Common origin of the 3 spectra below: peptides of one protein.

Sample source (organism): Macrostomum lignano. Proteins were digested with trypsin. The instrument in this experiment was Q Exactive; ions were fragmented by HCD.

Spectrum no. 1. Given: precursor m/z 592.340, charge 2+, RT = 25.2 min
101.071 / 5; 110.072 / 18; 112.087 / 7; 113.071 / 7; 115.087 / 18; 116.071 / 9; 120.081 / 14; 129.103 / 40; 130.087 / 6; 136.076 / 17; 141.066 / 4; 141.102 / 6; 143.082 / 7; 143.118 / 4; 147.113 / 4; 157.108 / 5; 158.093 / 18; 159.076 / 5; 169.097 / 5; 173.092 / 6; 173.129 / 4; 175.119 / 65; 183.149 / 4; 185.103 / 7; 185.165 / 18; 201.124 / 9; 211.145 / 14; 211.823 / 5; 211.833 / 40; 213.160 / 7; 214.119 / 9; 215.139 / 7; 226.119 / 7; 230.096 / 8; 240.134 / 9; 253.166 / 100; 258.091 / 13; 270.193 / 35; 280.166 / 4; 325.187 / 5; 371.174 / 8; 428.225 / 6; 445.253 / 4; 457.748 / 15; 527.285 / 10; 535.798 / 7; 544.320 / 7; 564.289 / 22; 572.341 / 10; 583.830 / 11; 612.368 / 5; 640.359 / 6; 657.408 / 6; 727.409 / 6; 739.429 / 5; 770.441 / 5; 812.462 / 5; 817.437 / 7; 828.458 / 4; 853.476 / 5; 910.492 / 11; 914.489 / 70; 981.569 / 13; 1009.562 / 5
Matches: {"LRPC[Carbamidomethyl]IVNGVR": "very strong, 99%"}
Explained peaks: 175.119 is y_1 | 445.253 is y_4 | 544.320 is y_5 | 657.408 is y_6 | 817.437 is y_7 | 914.489 is y_8 | 457.748 is y_8^2 | 535.798 is y_9^2 | 270.193 is b_2 | 640.359 is b_5 | 739.429 is b_6 | 853.476 is b_7 | 910.492 is b_8 | 1009.562 is b_9 | 157.108 is y_1-H2O | 158.093 is y_1-NH3 | 428.225 is y_4-NH3 | 253.166 is b_2-NH3 | 612.368 is a_5 | 981.569 is a_9 | 583.830 is p-NH3^2 | 185.165 is int(IV-CO) | 213.160 is int(IV) | 214.119 is int(VN) | 230.096 is int(PC[Carbamidomethyl]-CO) | 258.091 is int(PC[Carbamidomethyl]) | 371.174 is int(PC[Carbamidomethyl]I) | 112.087 is imm(R-NH3)

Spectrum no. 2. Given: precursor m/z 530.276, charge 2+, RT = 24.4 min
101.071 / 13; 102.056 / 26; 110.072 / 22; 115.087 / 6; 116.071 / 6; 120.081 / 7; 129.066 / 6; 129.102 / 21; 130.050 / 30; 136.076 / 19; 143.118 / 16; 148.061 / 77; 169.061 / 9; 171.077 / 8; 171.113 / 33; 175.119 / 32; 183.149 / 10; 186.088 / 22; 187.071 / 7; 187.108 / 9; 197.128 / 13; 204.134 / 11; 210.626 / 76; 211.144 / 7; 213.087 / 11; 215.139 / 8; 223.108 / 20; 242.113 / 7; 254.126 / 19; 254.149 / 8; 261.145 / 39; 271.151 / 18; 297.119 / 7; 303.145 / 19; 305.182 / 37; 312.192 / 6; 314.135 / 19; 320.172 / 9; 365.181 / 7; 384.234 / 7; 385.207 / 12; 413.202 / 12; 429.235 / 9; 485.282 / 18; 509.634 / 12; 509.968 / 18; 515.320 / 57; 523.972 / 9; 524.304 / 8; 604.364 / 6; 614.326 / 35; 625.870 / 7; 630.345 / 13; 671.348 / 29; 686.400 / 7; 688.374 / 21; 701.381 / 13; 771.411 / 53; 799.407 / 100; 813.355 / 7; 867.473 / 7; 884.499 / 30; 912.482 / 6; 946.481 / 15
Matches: {"NRLTEGQLE": "very strong, 99%"}
Explained peaks: 148.061 is y_1 | 261.145 is y_2 | 271.151 is b_2 | 384.234 is b_3 | 485.282 is b_4 | 614.326 is b_5 | 671.348 is b_6 | 799.407 is b_7 | 912.482 is b_8 | 130.050 is y_1-H2O | 254.126 is b_2-NH3 | 771.411 is a_7 | 884.499 is a_8 | 101.071 is imm(Q) | 102.056 is imm(E)

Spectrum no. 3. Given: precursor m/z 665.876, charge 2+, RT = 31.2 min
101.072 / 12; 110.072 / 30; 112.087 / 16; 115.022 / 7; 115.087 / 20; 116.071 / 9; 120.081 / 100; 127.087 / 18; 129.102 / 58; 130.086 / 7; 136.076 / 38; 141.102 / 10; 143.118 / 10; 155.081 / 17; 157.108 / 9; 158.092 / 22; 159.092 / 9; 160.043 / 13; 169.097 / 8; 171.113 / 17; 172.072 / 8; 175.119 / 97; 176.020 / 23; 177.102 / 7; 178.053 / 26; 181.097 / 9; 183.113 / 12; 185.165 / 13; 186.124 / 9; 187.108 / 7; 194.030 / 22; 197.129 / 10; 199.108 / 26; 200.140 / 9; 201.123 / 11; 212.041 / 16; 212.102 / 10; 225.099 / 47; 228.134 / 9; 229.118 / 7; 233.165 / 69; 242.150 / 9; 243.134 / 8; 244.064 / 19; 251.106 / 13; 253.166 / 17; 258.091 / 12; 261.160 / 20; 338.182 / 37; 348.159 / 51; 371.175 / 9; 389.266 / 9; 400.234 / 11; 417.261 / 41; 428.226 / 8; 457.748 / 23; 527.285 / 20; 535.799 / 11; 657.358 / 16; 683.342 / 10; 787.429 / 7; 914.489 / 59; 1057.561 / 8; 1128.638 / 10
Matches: {"FLRPC[Carbamidomethyl]IVNGVR": "very strong, 99%"}
Explained peaks: 175.119 is y_1 | 914.489 is y_8 | 457.748 is y_8^2 | 535.799 is y_9^2 | 261.160 is b_2 | 417.261 is b_3 | 787.429 is b_6 | 1057.561 is b_9 | 157.108 is y_1-H2O | 158.092 is y_1-NH3 | 428.226 is y_4-NH3 | 400.234 is b_3-NH3 | 233.165 is a_2 | 389.266 is a_3 | 657.358 is p-NH3^2 | 371.175 is int(PC[Carbamidomethyl]I) | 112.087 is imm(R-NH3) | 120.081 is imm(F)

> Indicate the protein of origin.
Uncharacterized protein (BOX15_Mlig031165g1, A0A267DNS2).

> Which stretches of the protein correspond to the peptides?
NRLTEGQLE (24-32), FLRPCIVNGVR (34-44), LRPCIVNGVR (35-44).

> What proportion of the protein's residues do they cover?
17% coverage, from 20 of 120 residues.